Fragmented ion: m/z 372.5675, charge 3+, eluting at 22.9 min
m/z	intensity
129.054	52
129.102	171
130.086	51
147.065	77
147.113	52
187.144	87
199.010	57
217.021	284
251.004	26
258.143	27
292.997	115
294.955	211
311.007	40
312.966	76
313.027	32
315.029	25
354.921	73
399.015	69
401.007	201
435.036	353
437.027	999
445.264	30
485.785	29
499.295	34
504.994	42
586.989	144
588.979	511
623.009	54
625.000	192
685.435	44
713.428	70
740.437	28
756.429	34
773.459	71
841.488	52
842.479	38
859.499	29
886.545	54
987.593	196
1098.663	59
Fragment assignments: [(129.102, "y1-H2O"), (130.086, "y1-NH3"), (147.113, "y1"), (258.143, "y2-NH3"), (485.785, "y8-NH3²⁺"), (756.429, "y6-NH3"), (773.459, "y6"), (886.545, "y7"), (987.593, "y8")]
First choice: KTLQRTLQK, probability 90%
Modifications: none | Formula: C48H90N16O14 | Calculated monoisotopic mass: 1114.6822 Da | Error: -1.4 ppm | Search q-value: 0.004 | Protein: U4/U6 small nuclear ribonucleoprotein Prp31 (PRPF31, Q8WWY3) | Measured neutral mass: 1114.681 Da

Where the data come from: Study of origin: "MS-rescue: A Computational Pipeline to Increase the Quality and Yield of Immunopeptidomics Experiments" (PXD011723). Sample: Homo sapiens. Proteolytic digestion was not part of the sample preparation. The peptides were measured on Orbitrap Fusion Lumos.